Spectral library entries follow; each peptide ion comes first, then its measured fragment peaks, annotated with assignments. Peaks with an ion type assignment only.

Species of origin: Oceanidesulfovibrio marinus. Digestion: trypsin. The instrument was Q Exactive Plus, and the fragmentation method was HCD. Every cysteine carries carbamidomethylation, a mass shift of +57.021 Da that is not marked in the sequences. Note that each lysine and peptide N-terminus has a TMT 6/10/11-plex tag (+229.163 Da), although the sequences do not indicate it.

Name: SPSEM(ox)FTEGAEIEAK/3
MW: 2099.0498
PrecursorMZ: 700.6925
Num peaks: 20
120.081 57 imm(F)
201.087 11 AE internal
215.139 11 EI-CO internal
221.128 16 FT-CO internal
230.170 32 cleaved tag
231.113 11 FT-H2O internal
243.134 11 EI internal
249.123 17 FT internal
258.108 15 EGA internal
288.118 17 TEG internal
376.275 95 y1
447.312 85 y2
558.345 10 y3-H2O
576.355 100 y3
630.329 23 b4
689.439 43 y4
777.365 31 b5
818.482 19 y5
924.433 21 b6
946.539 14 y7
Confidence: 0.99